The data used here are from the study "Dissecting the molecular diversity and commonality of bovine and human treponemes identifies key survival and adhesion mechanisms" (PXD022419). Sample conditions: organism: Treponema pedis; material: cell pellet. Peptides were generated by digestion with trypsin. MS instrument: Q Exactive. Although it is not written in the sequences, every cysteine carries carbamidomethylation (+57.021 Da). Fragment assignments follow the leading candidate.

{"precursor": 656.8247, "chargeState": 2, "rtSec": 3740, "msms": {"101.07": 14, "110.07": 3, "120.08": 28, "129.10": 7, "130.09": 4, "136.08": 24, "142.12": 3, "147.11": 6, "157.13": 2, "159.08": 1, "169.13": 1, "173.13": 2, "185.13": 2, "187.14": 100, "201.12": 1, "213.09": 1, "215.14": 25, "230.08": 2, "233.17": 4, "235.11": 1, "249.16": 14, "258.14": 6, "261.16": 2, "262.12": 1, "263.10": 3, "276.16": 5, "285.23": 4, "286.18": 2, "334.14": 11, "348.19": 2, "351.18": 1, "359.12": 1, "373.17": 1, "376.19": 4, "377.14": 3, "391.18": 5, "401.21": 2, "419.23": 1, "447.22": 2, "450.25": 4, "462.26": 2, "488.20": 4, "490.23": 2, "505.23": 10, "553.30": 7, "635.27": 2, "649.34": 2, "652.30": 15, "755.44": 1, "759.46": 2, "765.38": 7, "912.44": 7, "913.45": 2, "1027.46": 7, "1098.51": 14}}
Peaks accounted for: 187.14 -> a2, 120.08 -> imm F, 215.14 -> b2, 652.30 -> y5, 1098.51 -> y9, 334.14 -> internal ADF, 505.23 -> y4, 129.10 -> y1-18, 765.38 -> y6, 1027.46 -> y8, 912.44 -> y7, 258.14 -> y2-18, 147.11 -> y1, 276.16 -> y2, 391.18 -> y3, 488.20 -> y4-17, 233.17 -> internal FL-28, 376.19 -> internal DFL, 130.09 -> y1-17, 263.10 -> internal DF, 377.14 -> internal FND, 157.13 -> internal LA-28, 447.22 -> internal LADF, 230.08 -> internal ND, 185.13 -> internal LA, 635.27 -> y5-17, 490.23 -> internal LFND, 286.18 -> b3, 401.21 -> b4, 261.16 -> internal FL, 373.17 -> y3-18, 235.11 -> internal DF-28, 359.12 -> internal NDE, 262.12 -> internal FN
Putative peptide: TLADFLFNDEK, confident, 99%
Molecular formula: C60H89N13O20; Mass error: +0.1 ppm; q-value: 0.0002; Order not fixed by the main ion series: T1-L2